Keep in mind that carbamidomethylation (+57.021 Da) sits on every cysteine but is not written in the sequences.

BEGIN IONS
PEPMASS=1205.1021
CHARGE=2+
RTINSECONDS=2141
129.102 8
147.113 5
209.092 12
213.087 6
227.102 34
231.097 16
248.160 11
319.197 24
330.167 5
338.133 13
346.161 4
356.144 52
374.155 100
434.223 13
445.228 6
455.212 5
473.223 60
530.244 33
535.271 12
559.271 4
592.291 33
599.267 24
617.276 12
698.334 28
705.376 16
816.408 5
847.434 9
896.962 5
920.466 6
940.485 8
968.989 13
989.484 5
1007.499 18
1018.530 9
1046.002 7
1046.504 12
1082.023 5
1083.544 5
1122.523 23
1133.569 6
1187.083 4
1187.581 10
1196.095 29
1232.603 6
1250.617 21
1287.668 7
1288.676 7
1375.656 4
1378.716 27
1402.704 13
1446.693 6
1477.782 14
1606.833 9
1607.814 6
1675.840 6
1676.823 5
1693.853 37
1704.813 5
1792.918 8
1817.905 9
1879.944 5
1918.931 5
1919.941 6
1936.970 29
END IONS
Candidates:
#1 (ac)-TTEVGSVSEVKKDSSQLGTDATK (0.99)
Molecular formula: C99H169N27O42
Mass error: -0.9 ppm
Matched intensity: 92%
Source protein: Band 4.1-like protein 2 (EPB41L2, O43491)
Observed mass: 2408.190 Da
Fragment matches: y1-H2O+ 129.102; y1+ 147.113; int. TE-H2O 213.087; b2-H2O+ 227.102; int. TE 231.097; y2+ 248.160; y3+ 319.197; int. TEV 330.167; a3+ 346.161; b3-H2O+ 356.144; b3+ 374.155; y4+ 434.223; a4+ 445.228; b4-H2O+ 455.212; b4+ 473.223; b5+ 530.244; y5+ 535.271; y6+ 592.291; b6-H2O+ 599.267; b6+ 617.276; b7-H2O+ 698.334; y7+ 705.376; y8-NH3+ 816.408; y16++ 847.434; y17++ 896.962; y9+ 920.466; y18++ 940.485; y19++ 968.989; y10-H2O+ 989.484; y10+ 1007.499; y20++ 1018.530; b20++ 1046.002; b20++ isotope 1046.504; y11+ 1122.523; y22++ 1133.569; parent-H2O++ 1196.095; y12-H2O+ 1232.603; y12+ 1250.617; b12+ 1287.668; b12+ isotope 1288.676; y13+ 1378.716; b13+ 1402.704; y14+ 1477.782; y15+ 1606.833; y16-H2O+ 1675.840; y16-NH3+ 1676.823; y16+ 1693.853; b16+ 1704.813; y17+ 1792.918; b17+ 1817.905; y18+ 1879.944; y19-NH3+ 1919.941; y19+ 1936.970

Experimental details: Taxonomy: Homo sapiens. Sample details: clinical group: histologically normal; time: fetal; material: testis; extract: basic reversed-phase peptide fractionation; method: basic reversed-phase fractionation, LTQ Orbitrap Elite; fraction: 11. Digestion protease: trypsin. Precursor fragmentation: HCD.